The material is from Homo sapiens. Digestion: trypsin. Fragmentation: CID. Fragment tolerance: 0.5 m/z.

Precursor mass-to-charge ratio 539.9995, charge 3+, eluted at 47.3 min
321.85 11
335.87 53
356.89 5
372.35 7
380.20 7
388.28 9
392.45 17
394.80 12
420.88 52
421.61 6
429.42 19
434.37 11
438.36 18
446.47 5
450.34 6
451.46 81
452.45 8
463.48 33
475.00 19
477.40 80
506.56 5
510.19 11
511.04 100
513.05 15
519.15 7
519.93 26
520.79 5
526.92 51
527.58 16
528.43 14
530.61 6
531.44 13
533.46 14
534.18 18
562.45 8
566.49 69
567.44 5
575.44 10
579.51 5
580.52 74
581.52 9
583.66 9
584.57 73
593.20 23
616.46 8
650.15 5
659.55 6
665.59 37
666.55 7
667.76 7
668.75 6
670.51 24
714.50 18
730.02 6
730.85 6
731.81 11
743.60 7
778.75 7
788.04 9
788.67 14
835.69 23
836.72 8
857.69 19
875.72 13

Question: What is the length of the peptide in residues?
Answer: 9 residues in total.

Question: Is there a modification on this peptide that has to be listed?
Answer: Yes, report a TMTpro tag on the N-terminus and a TMTpro tag on K9.

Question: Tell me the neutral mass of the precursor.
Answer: 1616.977 Da, from (m/z − 1.00728) × 3.

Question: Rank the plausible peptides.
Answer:
1. [TMTpro]-EVHIGLVDK[TMTpro] | 99%

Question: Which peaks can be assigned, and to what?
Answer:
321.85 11 ?
335.87 53 b3++
356.89 5 ?
372.35 7 ?
380.20 7 ?
388.28 9 ?
392.45 17 b4++
394.80 12 ?
420.88 52 b5++
421.61 6 ?
429.42 19 ?
434.37 11 b1+
438.36 18 ?
446.47 5 ?
450.34 6 ?
451.46 81 y1+
452.45 8 y1+ iso1
463.48 33 ?
475.00 19 y6++
477.40 80 b6++
506.56 5 ?
510.19 11 ?
511.04 100 ?
513.05 15 ?
519.15 7 ?
519.93 26 ?
520.79 5 ?
526.92 51 b7++
527.58 16 ?
528.43 14 ?
530.61 6 ?
531.44 13 ?
533.46 14 b2+
534.18 18 precursor-H2O+++
562.45 8 ?
566.49 69 y2+
567.44 5 y2+ iso1
575.44 10 b8-H2O++
579.51 5 ?
580.52 74 ?
581.52 9 ?
583.66 9 ?
584.57 73 b8++
593.20 23 y8++
616.46 8 ?
650.15 5 ?
659.55 6 ?
665.59 37 y3+
666.55 7 y3+ iso1
667.76 7 ?
668.75 6 ?
670.51 24 b3+
714.50 18 ?
730.02 6 ?
730.85 6 ?
731.81 11 ?
743.60 7 ?
778.75 7 y4+
788.04 9 ?
788.67 14 ?
835.69 23 y5+
836.72 8 y5+ iso1
857.69 19 ?
875.72 13 ?